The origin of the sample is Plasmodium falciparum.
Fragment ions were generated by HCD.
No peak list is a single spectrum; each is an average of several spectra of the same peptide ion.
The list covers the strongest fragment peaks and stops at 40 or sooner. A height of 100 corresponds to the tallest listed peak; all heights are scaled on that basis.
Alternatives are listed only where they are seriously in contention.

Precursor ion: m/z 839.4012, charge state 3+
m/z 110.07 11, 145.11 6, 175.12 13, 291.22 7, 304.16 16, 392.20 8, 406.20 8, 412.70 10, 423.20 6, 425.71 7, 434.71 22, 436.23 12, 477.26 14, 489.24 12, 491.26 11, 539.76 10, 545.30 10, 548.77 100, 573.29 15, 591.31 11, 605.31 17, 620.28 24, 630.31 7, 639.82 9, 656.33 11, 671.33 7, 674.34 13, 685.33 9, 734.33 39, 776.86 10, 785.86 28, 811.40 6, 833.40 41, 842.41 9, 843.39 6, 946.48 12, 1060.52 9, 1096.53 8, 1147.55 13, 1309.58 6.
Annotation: y1 +R at 175.12; y2 +E at 304.16; y4 +AN at 489.24; y5 +M at 620.28; y6 +N at 734.33; y7 +V at 833.40; y8 +I at 946.48; y9 +N at 1060.52; y10 +S at 1147.55; b3 +(+144.10)-YGA at 436.23; b4 +H at 573.29; b5 +T at 674.34; b6 +H at 811.40; b6(2+) at 406.20; b7(2+) +G at 434.71; b8(2+) +I at 491.26; b9 +D at 1096.53; b9(2+) at 548.77; b10(2+) +I at 605.31; b11(2+) +C(+57.02) at 685.33; b13(2+) +SN at 785.86; b14(2+) +I at 842.41; b5-H2O at 656.33; b7-H2O(2+) at 425.71; b9-H2O(2+) at 539.76; b13-H2O(2+) at 776.86; a4 at 545.30; int HGID at 423.20; imm. H at 110.07; intact tag at 145.11
Call: (+144.10)-YGAHTHGIDIC(+57.02)SNIVNMANER
ID confidence: 0.99
Modifications: an iTRAQ 4-plex tag on the N-terminus and carbamidomethylation on C11
Theoretical neutral mass: 2515.1818 Da
Share of listed intensity explained: 86%
Bonds covered: 17 of 20